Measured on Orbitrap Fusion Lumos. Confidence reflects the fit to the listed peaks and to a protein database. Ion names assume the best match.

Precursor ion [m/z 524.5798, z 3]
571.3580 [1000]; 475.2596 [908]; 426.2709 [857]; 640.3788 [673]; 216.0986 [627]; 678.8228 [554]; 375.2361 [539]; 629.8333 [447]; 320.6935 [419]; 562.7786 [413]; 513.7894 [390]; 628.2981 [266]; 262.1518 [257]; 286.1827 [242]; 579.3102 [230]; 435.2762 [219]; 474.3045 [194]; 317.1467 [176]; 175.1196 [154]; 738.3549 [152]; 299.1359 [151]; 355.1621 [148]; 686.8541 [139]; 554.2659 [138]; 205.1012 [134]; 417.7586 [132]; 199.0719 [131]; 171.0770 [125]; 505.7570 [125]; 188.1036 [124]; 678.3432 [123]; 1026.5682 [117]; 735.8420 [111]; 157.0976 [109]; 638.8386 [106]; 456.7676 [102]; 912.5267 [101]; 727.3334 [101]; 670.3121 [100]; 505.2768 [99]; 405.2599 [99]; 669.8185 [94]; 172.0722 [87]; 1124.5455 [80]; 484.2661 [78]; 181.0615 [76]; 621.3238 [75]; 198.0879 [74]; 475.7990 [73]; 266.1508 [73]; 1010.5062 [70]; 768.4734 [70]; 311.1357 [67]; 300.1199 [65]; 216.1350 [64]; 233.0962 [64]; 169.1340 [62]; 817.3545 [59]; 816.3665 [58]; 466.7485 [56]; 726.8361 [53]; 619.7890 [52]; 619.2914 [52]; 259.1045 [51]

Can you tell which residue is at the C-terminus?
R, that is, arginine.

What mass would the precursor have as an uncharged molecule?
By the relation M = (m/z − 1.00728) × 3, M is 1570.718 Da.

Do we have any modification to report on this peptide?
Affirmative: phosphorylation on S9.

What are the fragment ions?
y1+ (175.12), y2+ (262.15), y3+ (375.24), y4+ (474.30), y5+ (571.36), y5++ (286.18), y6+ (738.35), y9+ (1010.51), y9++ (505.76), y10+ (1124.55), y10++ (562.78), y11++ (628.30), y12++ (678.82), y13++ (735.84), b2+ (216.10), b3+ (317.15), y6-H3PO4+ (640.38), y6-H3PO4++ (320.69), y7-H3PO4+ (768.47), y9-H3PO4+ (912.53), y9-H3PO4++ (456.77), y10-H3PO4+ (1026.57), y10-H3PO4++ (513.79), y10-NH3++ (554.27), y11-H3PO4++ (579.31), y11-H2O++ (619.29), y11-NH3++ (619.79), y12-H3PO4++ (629.83), y12-H2O++ (669.82), y12-NH3++ (670.31), y13-H3PO4++ (686.85), y13-H2O++ (726.84), y13-NH3++ (727.33), b2-H2O+ (198.09), b2-NH3+ (199.07), b3-H2O+ (299.14), b3-NH3+ (300.12), b8-H2O+ (816.37), b8-NH3+ (817.35), a2+ (188.10), internal-NG (172.07), internal-TM-CO (205.10), internal-SK (216.14), internal-TM (233.10), internal-NGS (259.10)

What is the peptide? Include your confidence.
TNTMNGSKS[Phospho]PVISR
Confidence in the match: 99%

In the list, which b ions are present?
b2 and b3.